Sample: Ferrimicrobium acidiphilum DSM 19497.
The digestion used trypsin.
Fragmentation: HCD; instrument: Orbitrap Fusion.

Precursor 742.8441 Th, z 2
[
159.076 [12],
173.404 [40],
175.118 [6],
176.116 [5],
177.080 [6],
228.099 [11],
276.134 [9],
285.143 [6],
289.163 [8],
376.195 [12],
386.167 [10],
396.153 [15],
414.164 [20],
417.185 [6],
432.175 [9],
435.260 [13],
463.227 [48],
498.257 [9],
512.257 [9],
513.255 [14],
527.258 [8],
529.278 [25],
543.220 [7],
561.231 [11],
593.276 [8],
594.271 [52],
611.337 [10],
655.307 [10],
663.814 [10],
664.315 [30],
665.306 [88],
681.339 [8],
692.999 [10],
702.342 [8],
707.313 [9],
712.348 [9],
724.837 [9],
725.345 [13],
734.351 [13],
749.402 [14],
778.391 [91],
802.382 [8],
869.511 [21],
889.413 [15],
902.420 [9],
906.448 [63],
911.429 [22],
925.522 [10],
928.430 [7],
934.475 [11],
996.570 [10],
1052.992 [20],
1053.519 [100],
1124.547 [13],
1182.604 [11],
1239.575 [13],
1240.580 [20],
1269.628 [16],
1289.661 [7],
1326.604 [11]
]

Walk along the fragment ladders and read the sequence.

The neutral mass is 1483.674 Da for the 2+ precursor at m/z 742.8441.

y series, read from the C-terminus, starting from water plus a proton (19.018):
y1 175.118: +156.100 = R
y2 289.163: +114.045 = N
y3 376.195: +87.032 = S
y4 463.227: +87.032 = S
y5 594.271: +131.044 = M
y6 665.306: +71.035 = A
y7 778.391: +113.085 = L/I
y8 906.448: +128.057 = Q
y9 1053.519: +147.071 = F
y10 1124.547: +71.028 = A
y11 1239.575: +115.028 = maybe D
y12 1326.604: +87.029 = S
MH+ - last y ion: 158.08 = a mass that would fit A + S, or G + T

Reading from the N-terminal end, the b series starts at a proton (1.007):
b2 159.076: +158.069 = a mass that would fit A + S, or G + T
b 432.175: +273.099 = a mass that would fit C(+57.02) + L/I, or S + W
b 707.313: +275.138 = a mass that would fit F + Q, or K + M(+15.99)

The steps fix [158.069 Da]S[115.028 Da]AFQLAMSSNR, where a mass stands for residues that they leave open. Each L may be isoleucine.

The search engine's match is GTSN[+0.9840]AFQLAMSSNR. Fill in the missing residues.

158.069: GT, 158.069 by calculation
115.028: N[+0.9840], 115.027 by calculation
The whole peptide comes to 1483.673 Da, against 1483.674 measured.

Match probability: 0.99
Ion assignments: y1 +R = 175.118; y2 +N = 289.163; y3 +S = 376.195; y4 +S = 463.227; y5 +M = 594.271; y6 +A = 665.306; y7 +L = 778.391; y8 +Q = 906.448; y9 +F = 1053.519; y9(2+) = 527.258; y10 +A = 1124.547; y11 +N[+0.9840] = 1239.575; y12 +S = 1326.604; y12(2+) = 663.814; b2 +GT = 159.076; b5 +SN[+0.9840]A = 432.175; b7 +FQ = 707.313; y8-17 = 889.413; y12-17(2+) = 655.307; b3-18 = 228.099; b5-18 = 414.164; b6-18 = 561.231; b8-18 = 802.382; FQ internal = 276.134; y11 isotope = 1240.580